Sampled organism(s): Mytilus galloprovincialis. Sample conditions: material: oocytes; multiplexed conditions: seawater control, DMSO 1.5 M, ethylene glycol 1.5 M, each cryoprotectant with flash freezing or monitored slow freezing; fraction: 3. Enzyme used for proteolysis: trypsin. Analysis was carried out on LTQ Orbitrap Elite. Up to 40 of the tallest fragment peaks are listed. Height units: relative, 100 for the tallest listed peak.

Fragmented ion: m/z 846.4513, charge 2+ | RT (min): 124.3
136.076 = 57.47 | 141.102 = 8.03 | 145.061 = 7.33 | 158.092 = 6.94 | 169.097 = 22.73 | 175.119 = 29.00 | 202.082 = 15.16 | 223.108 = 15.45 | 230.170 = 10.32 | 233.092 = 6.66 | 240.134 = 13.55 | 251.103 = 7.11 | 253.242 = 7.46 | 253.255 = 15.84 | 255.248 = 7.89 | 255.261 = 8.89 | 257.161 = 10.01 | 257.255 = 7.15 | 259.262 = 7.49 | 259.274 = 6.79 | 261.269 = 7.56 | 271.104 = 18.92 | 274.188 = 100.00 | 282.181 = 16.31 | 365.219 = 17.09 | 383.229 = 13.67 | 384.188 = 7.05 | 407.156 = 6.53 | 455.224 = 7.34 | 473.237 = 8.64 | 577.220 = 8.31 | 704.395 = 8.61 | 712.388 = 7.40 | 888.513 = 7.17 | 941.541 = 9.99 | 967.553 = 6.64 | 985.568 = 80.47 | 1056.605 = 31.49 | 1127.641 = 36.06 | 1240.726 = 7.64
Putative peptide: YSGGSLAAPALTITDVR
Posterior probability: 99%
Mods: none
Monoisotopic mass: 1690.8890 Da
Precursor error: -0.6 ppm
Bond coverage: 9 of 16
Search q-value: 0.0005
Order not fixed by the main ion series: Y1-S2, G3-S5, A10-L11, T12-D15
Peak annotations: 136.076 Imm-Y, 141.102 internal AP-CO, 145.061 internal SG, 158.092 y1-NH3, 169.097 internal AP, 175.119 y1, 202.082 internal SGG, 223.108 a2, 233.092 b2-H2O, 240.134 internal AAP, 251.103 b2, 257.161 y2-NH3, 274.188 y2, 282.181 internal PAL, 383.229 internal PALT, 473.237 y4-NH3, 704.395 y6, 888.513 y8, 967.553 y9-H2O, 985.568 y9, 1056.605 y10, 1127.641 y11, 1240.726 y12